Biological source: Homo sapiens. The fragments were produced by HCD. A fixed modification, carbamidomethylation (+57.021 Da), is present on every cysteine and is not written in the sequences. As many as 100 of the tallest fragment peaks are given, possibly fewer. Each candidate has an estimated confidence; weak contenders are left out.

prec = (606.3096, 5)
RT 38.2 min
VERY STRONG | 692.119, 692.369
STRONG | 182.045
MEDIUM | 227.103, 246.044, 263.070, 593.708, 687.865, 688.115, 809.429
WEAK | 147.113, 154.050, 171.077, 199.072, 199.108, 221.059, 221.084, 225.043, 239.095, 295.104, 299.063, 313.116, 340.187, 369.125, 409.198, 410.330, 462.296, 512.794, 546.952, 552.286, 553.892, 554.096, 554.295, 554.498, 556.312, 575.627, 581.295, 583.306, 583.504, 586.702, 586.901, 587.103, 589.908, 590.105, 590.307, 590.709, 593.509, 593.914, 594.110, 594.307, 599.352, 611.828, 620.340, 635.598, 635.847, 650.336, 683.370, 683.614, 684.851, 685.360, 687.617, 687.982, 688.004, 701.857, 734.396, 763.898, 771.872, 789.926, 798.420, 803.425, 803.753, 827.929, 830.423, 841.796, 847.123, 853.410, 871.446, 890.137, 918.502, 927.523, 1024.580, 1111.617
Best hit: DM(+15.99)PEIPENHLKEPLEQSPTNIHTTLK, 99%
Modified residues: oxidation on M2
Calculated monoisotopic mass: 3026.5019 Da
Explained intensity: 24%
Taxon: Homo sapiens
Neutral mass: 3026.512 Da
Order taken from the database: P6-L10, K11-E12, P13-E15, T19-I21, T23-L25
Peak assignments:
147.11 y1 +K
462.30 y4 +TTL
599.35 y5 +H
927.52 y8 +TNI
1024.58 y9 +P
512.79 y9 2+
1111.62 y10 +S
556.31 y10 2+
620.34 y11 2+ +Q
789.93 y14 2+ +PLE
918.50 y16 2+ +KE
809.43 y21 3+
847.12 y22 3+ +I
890.14 y23 3+ +E
553.89 y24 5+ +P
583.31 y25 5+ +M(+15.99)
263.07 b2 +DM(+15.99)
611.83 y11-NH3 2+
199.07 b2-CH4SO
593.51 precursor-CH4SO 5+
554.10 y24 5+ iso1
554.30 y24 5+ iso2
554.50 y24 5+ iso3
583.50 y25 5+ iso1
593.71 precursor-CH4SO 5+ iso1